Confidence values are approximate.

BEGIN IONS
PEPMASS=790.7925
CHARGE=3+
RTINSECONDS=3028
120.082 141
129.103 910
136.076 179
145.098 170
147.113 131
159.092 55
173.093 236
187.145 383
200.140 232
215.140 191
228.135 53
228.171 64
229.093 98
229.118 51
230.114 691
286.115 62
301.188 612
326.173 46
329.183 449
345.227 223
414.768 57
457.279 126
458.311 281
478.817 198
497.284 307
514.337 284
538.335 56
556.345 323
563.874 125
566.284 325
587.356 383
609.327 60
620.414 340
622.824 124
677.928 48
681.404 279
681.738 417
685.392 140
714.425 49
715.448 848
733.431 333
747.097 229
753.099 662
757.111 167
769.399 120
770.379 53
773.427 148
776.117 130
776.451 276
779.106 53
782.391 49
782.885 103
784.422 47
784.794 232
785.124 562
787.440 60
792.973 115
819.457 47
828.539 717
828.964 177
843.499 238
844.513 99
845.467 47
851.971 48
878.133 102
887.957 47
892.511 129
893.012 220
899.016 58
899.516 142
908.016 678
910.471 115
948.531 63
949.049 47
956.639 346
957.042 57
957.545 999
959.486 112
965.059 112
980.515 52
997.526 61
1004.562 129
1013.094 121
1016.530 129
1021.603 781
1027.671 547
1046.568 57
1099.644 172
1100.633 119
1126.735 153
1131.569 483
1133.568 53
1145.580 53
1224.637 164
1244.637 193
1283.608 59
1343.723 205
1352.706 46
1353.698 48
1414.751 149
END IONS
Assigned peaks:
345.227: y3 +GRI
458.311: y4 +I
587.356: y5 +E
715.448: y6 +K
828.539: y7 +L
414.768: y7²⁺
956.639: y8 +K
478.817: y8²⁺
1027.671: y9 +A
514.337: y9²⁺
1126.735: y10 +V
563.874: y10²⁺
620.414: y11²⁺ +L
677.928: y12²⁺ +D
792.973: y14²⁺ +TE
843.499: y15²⁺ +T
908.016: y16²⁺ +E
957.545: y17²⁺ +V
1021.603: y18²⁺ +K
714.425: y19³⁺ +V
1099.644: y20²⁺ +G
733.431: y20³⁺
757.111: y21³⁺ +A
173.093: b2 +TA
230.114: b3 +G
329.183: b4 +V
457.279: b5 +K
556.345: b6 +V
685.392: b7 +E
1016.530: b10 +TTE
1131.569: b11 +D
566.284: b11²⁺
1244.637: b12 +L
622.824: b12²⁺
1343.723: b13 +V
1414.751: b14 +A
892.511: b17²⁺ +KLK
957.042: b18²⁺ +E
899.016: y16-H2O²⁺
899.516: y16-NH3²⁺
949.049: y17-NH3²⁺
1013.094: y18-NH3²⁺
538.335: b6-H2O
819.457: b16-H2O²⁺
948.531: b18-NH3²⁺
1004.562: b19-H2O²⁺
145.098: a2
301.188: a4
784.794: parent-H2O³⁺
785.124: parent-NH3³⁺
200.140: AK internal
228.135: AGV internal
228.171: VK internal
229.118: VE internal
893.012: b17²⁺ isotope
Peptide: TAGVKVETTEDLVAKLKEIGRI
Certainty: high, 99%
Not ruled out: none close
Chemical formula: C104H184N28O34
Theoretical neutral mass: 2369.3530 Da
Explained intensity: 68%
Observed mass: 2369.356 Da

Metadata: The material is from Homo sapiens. The fragments were produced by HCD.